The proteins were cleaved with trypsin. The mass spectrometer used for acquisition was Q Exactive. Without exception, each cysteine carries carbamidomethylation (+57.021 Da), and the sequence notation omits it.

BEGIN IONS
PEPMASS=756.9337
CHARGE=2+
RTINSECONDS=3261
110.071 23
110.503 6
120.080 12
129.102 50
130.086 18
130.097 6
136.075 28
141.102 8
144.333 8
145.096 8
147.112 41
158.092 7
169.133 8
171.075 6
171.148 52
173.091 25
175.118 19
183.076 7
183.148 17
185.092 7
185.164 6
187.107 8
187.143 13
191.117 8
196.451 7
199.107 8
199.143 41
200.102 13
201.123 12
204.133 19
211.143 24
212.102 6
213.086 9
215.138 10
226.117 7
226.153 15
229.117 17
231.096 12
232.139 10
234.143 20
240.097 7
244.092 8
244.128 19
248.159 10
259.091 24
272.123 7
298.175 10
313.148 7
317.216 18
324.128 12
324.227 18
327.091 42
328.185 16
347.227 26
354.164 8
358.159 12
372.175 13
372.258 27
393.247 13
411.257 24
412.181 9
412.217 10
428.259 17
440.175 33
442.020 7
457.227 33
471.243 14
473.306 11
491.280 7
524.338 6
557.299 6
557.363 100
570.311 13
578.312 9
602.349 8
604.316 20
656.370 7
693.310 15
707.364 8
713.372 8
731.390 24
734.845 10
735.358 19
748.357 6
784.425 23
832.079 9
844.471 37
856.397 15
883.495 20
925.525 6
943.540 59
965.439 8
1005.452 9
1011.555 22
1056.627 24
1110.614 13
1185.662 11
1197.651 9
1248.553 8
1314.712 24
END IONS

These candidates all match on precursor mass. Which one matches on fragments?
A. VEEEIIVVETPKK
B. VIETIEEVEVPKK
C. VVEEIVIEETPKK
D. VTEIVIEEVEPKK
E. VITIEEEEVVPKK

Answer: C
Number of matched b and y ions: 7 for A, 2 for B, 14 for C, 3 for D and 2 for E.

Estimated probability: 0.90
Annotated peaks: 129.10 -> y1-H2O+ | 130.09 -> y1-NH3+ | 147.11 -> y1+ | 171.15 -> a2+ | 199.14 -> b2+ | 328.19 -> b3+ | 354.16 -> int. EEI-H2O | 358.16 -> int. VEE | 372.18 -> int. EEI | 372.26 -> y3+ | 457.23 -> b4+ | 471.24 -> int. VEEI | 473.31 -> y4+ | 570.31 -> b5+ | 602.35 -> y5+ | 713.37 -> y6-H2O+ | 731.39 -> y6+ | 844.47 -> y7+ | 925.53 -> y8-H2O+ | 943.54 -> y8+ | 1056.63 -> y9+ | 1185.66 -> y10+ | 1314.71 -> y11+